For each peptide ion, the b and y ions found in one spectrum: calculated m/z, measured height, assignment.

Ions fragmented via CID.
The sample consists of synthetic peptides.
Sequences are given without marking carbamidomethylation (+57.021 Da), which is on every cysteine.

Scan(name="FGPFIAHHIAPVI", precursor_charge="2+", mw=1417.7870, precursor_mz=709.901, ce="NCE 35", Mz=np.array([328.223, 385.703, 399.260, 449.218, 510.774, 512.344, 546.293, 562.302, 594.819, 607.856, 633.340, 636.367, 644.353, 649.403, 770.398, 786.462, 857.499, 907.457, 970.583, 1020.541, 1091.578]), int=np.array([30, 1, 9, 1, 2, 1, 21, 6, 27, 16, 3, 5, 100, 5, 4, 6, 15, 4, 4, 28, 99]), annotation=["y3", "b7^2", "y4", "b4", "b9^2", "y5", "b10^2", "b5", "b11^2", "y11^2", "b6", "y12^2", "b12^2", "y6", "b7", "y7", "y8", "b8", "y9", "b9", "b10"])

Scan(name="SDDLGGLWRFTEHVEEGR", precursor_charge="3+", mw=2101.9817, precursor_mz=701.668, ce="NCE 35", Mz=np.array([203.066, 232.140, 295.151, 318.093, 361.183, 363.680, 428.201, 431.177, 478.725, 488.199, 490.226, 500.746, 545.220, 552.259, 574.280, 589.294, 624.804, 630.310, 658.304, 689.325, 723.350, 726.353, 757.855, 779.892, 807.389, 808.402, 836.913, 844.384, 855.396, 871.910, 893.455, 936.432, 950.969, 956.443, 964.942, 1000.485, 1008.482, 1103.512, 1147.553, 1248.601, 1377.643]), int=np.array([2, 6, 3, 16, 5, 8, 3, 5, 2, 2, 16, 2, 3, 5, 6, 19, 2, 9, 5, 8, 18, 13, 10, 11, 14, 26, 100, 1, 7, 3, 17, 28, 24, 10, 4, 3, 4, 2, 2, 1, 6]), annotation=["b2", "y2", "y5^2", "b3", "y3", "y6^2", "y7^2", "b4", "y8^2", "b5", "y4", "b9^2", "b6", "y9^2", "b10^2", "y5", "b11^2", "y10^2", "b7", "b12^2", "y11^2", "y6", "b13^2", "y12^2", "b14^2", "y13^2", "y14^2", "b8", "y7", "b15^2", "y15^2", "b16^2", "y16^2", "y8", "b17^2", "b9", "y17^2", "y9", "b10", "b11", "b12"])

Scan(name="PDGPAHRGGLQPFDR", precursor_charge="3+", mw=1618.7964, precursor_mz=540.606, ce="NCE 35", Mz=np.array([175.119, 213.087, 267.637, 270.108, 366.183, 367.161, 394.694, 423.204, 437.214, 438.198, 445.230, 479.746, 523.281, 534.267, 575.257, 591.810, 592.302, 627.329, 662.326, 675.855, 704.366, 723.350, 761.879, 889.453]), int=np.array([5, 6, 2, 3, 1, 1, 2, 2, 1, 11, 2, 4, 12, 100, 2, 6, 7, 7, 2, 17, 74, 17, 30, 1]), annotation=["y1", "b2", "y4^2", "b3", "b7^2", "b4", "b8^2", "b9^2", "y3", "b5", "y8^2", "b10^2", "y9^2", "y4", "b6", "y10^2", "b12^2", "y11^2", "y5", "y12^2", "y13^2", "b14^2", "y14^2", "y8"])

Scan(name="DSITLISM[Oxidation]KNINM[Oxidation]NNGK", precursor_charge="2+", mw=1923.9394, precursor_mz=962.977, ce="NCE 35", Mz=np.array([530.282, 598.282, 643.366, 693.298, 698.340, 754.882, 805.405, 806.383, 861.948, 877.434, 889.924, 905.464, 920.425, 1048.520, 1119.571, 1195.556, 1232.656, 1282.588, 1346.698, 1395.672]), int=np.array([25, 100, 25, 50, 12, 12, 38, 25, 12, 25, 25, 38, 88, 25, 25, 12, 50, 100, 12, 25]), annotation=["b5", "y10^2", "b6", "y6", "y12^2", "y13^2", "y14^2", "y7", "y15^2", "b8", "b16^2", "y16^2", "y8", "y9", "b10", "y10", "b11", "y11", "b12", "y12"])

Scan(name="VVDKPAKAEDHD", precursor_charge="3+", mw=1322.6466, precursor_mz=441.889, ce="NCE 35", Mz=np.array([199.144, 271.104, 293.609, 314.171, 357.656, 369.729, 386.131, 405.248, 469.769, 505.749, 515.173, 527.282, 539.319, 563.262, 586.210, 595.812, 612.796, 738.451, 882.395]), int=np.array([11, 5, 3, 3, 1, 2, 4, 3, 1, 30, 3, 3, 4, 100, 12, 11, 53, 2, 10]), annotation=["b2", "y2", "y5^2", "b3", "y6^2", "b7^2", "y3", "b8^2", "b9^2", "y9^2", "y4", "b10^2", "b5", "y10^2", "y5", "b11^2", "y11^2", "b7", "y8"])

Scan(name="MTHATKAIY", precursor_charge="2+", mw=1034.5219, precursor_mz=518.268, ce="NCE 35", Mz=np.array([182.081, 233.095, 295.165, 298.176, 335.671, 370.154, 371.189, 402.224, 427.731, 441.191, 452.748, 494.297, 542.239, 595.345, 666.382, 670.334, 741.371, 803.441, 854.455, 904.489]), int=np.array([10, 2, 7, 8, 2, 9, 6, 100, 53, 8, 14, 4, 4, 13, 21, 6, 13, 8, 20, 2]), annotation=["y1", "b2", "y2", "y5^2", "b6^2", "b3", "b7^2", "y7^2", "b8^2", "b4", "y8^2", "y4", "b5", "y5", "y6", "b6", "b7", "y7", "b8", "y8"])

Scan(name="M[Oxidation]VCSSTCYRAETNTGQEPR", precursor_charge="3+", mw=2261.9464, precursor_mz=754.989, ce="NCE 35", Mz=np.array([247.111, 272.172, 401.214, 407.142, 451.720, 581.206, 586.294, 616.746, 629.810, 681.268, 682.253, 687.342, 711.342, 731.792, 788.813, 791.357, 801.385, 839.337, 842.284, 867.848, 885.397, 902.433, 928.913, 996.398, 1008.929, 1031.475, 1058.463]), int=np.array([3, 2, 1, 6, 1, 2, 4, 2, 4, 5, 4, 2, 4, 3, 1, 5, 2, 2, 13, 1, 8, 4, 22, 3, 100, 1, 5]), annotation=["b2", "y2", "y3", "b3", "y8^2", "b5", "y5", "b10^2", "y11^2", "b11^2", "b6", "y6", "y12^2", "b12^2", "b13^2", "y13^2", "y7", "b14^2", "b7", "b15^2", "y15^2", "y8", "y16^2", "b17^2", "y17^2", "y9", "y18^2"])

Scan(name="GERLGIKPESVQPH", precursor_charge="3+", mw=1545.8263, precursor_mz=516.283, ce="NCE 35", Mz=np.array([156.077, 253.130, 313.685, 343.172, 381.188, 397.196, 426.259, 456.257, 461.243, 480.257, 490.780, 534.296, 546.296, 567.289, 583.830, 602.838, 626.362, 647.859, 696.331, 754.457, 793.384, 851.510, 921.479, 980.552]), int=np.array([6, 31, 4, 8, 3, 76, 6, 5, 12, 2, 8, 4, 3, 21, 6, 14, 100, 49, 25, 69, 66, 1, 2, 2]), annotation=["y1", "y2", "b6^2", "b3", "y3", "y7^2", "b8^2", "b4", "y8^2", "y4", "b9^2", "b10^2", "y10^2", "y5", "b11^2", "y11^2", "b6", "b12^2", "y6", "b7", "y7", "b8", "y8", "b9"])

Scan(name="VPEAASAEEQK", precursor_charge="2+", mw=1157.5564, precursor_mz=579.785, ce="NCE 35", Mz=np.array([197.128, 275.171, 326.171, 381.685, 397.208, 404.214, 468.245, 530.251, 533.257, 555.277, 604.294, 626.314, 691.326, 755.357, 762.363, 833.400, 884.400, 962.443, 1012.458, 1059.495]), int=np.array([4, 3, 4, 1, 5, 3, 5, 100, 8, 4, 9, 3, 20, 4, 16, 18, 7, 17, 3, 3]), annotation=["b2", "y2", "b3", "y7^2", "b4", "y3", "b5", "y10^2", "y4", "b6", "y5", "b7", "y6", "b8", "y7", "y8", "b9", "y9", "b10", "y10"])

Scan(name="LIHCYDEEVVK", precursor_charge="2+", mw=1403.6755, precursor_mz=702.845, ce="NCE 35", Mz=np.array([246.181, 345.250, 364.234, 474.292, 521.232, 524.265, 580.258, 589.761, 603.335, 646.303, 687.328, 718.362, 802.355, 881.425, 931.398, 1041.456, 1060.440, 1159.509, 1178.515, 1258.577]), int=np.array([2, 2, 9, 4, 2, 3, 3, 100, 8, 7, 2, 3, 5, 10, 3, 20, 2, 5, 6, 4]), annotation=["y2", "y3", "b3", "y4", "y8^2", "b4", "b9^2", "y9^2", "y5", "y10^2", "b5", "y6", "b6", "y7", "b7", "y8", "b8", "b9", "y9", "b10"])

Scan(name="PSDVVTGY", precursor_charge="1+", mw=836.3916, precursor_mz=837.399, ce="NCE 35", Mz=np.array([300.119, 340.150, 399.187, 439.219, 498.256, 538.287, 599.304, 653.314, 656.325, 740.346]), int=np.array([52, 4, 66, 5, 100, 4, 49, 2, 47, 1]), annotation=["b3", "y3", "b4", "y4", "b5", "y5", "b6", "y6", "b7", "y7"])

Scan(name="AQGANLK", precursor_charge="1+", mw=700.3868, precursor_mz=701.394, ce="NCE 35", Mz=np.array([200.103, 257.124, 260.197, 328.162, 374.240, 442.204, 445.277, 502.298, 555.289, 630.357]), int=np.array([3, 8, 7, 20, 40, 16, 14, 100, 71, 5]), annotation=["b2", "b3", "y2", "b4", "y3", "b5", "y4", "y5", "b6", "y6"])

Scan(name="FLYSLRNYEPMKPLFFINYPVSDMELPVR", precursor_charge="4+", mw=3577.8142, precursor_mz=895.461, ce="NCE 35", Mz=np.array([371.240, 372.707, 473.737, 484.324, 529.277, 571.797, 593.798, 613.367, 653.329, 683.022, 707.845, 710.350, 720.717, 722.387, 744.407, 758.731, 766.893, 771.892, 780.440, 798.418, 813.085, 840.427, 841.432, 845.436, 859.434, 876.961, 878.459, 945.812, 946.466, 950.495, 970.503, 989.492, 1024.029, 1032.506, 1045.535, 1057.547, 1080.571, 1083.077, 1102.552, 1106.895, 1135.575, 1137.593, 1142.587, 1144.589, 1186.589, 1197.123, 1219.124, 1305.651, 1317.185, 1360.701, 1414.682, 1418.214, 1419.694, 1548.256]), int=np.array([21, 5, 1, 16, 2, 42, 9, 11, 14, 5, 1, 3, 8, 2, 10, 25, 2, 2, 3, 4, 100, 2, 2, 4, 12, 2, 8, 2, 32, 8, 1, 6, 12, 49, 9, 3, 21, 3, 2, 1, 2, 67, 58, 15, 12, 2, 73, 2, 4, 2, 2, 3, 5, 4]), annotation=["y3", "y6^2", "y8^2", "y4", "b8^2", "y10^2", "b9^2", "y5", "y11^2", "b16^3", "b11^2", "y12^2", "b17^3", "y18^3", "y6", "b18^3", "y13^2", "b12^2", "b6", "y20^3", "b19^3", "y14^2", "y21^3", "b20^3", "y7", "b14^2", "b21^3", "b23^3", "y8", "b15^2", "y16^2", "b24^3", "b16^2", "b25^3", "y9", "b8", "b17^2", "y18^2", "b27^3", "y27^3", "b28^3", "b18^2", "y10", "y28^3", "b9", "y20^2", "b19^2", "y11", "b21^2", "b22^2", "b11", "b23^2", "y12", "b25^2"])